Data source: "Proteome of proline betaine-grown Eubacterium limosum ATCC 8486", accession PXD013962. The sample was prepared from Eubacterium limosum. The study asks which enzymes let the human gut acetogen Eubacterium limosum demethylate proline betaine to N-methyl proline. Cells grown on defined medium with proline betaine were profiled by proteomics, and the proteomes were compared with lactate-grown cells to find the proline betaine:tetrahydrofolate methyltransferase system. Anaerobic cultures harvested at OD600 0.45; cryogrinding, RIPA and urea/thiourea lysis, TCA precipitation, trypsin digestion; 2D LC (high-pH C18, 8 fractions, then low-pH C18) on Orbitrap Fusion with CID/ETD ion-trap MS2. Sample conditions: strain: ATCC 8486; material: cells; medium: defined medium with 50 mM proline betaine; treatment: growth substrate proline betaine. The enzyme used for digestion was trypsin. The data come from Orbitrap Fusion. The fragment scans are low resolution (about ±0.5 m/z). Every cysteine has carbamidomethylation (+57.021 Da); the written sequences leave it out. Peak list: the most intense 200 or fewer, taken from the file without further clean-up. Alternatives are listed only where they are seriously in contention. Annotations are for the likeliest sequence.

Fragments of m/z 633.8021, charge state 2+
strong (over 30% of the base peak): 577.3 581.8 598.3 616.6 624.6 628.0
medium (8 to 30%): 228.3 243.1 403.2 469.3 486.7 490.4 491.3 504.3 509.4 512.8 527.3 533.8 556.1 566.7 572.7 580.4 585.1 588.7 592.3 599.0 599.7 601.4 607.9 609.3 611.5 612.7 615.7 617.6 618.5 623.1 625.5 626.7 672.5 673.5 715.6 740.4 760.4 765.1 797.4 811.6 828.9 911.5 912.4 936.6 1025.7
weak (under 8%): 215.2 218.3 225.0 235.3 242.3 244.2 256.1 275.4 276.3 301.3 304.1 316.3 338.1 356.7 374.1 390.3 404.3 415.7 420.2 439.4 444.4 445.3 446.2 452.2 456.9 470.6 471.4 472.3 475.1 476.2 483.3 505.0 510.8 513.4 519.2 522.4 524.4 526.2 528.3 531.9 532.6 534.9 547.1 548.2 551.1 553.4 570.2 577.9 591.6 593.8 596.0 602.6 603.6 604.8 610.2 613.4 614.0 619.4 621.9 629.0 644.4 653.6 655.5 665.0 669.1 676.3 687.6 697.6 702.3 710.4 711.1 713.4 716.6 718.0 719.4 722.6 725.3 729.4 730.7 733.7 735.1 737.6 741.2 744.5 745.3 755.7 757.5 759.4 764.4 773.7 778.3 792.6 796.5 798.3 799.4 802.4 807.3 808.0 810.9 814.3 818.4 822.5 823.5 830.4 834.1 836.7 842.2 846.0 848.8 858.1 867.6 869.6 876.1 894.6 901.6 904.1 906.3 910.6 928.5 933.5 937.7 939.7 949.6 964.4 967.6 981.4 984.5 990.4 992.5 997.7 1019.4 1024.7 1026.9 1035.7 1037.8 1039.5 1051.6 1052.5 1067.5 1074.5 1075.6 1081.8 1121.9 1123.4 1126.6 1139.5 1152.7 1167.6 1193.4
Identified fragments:
490.4 y4
577.3 y5 +S
740.4 y6 +Y
797.4 y7 +G
911.5 y8 +N
512.8 y9 2+ +L
243.1 b2 +EI
527.3 b5 +LNG
509.4 b5-H2O
672.5 b6-H2O
760.4 b7-NH3
624.6 prec-H2O 2+
528.3 b5 iso1
741.2 y6 iso1
798.3 y7 iso1
912.4 y8 iso1
Hits: {"EILNGYSGEER": "99%"}
Bonds covered: 6 of 10; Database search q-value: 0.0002; From protein: GH25 family lysozyme (B2M23_15480, A0AAC9QWC0); Position in protein: 218-228; Neutral mass: 1265.590 Da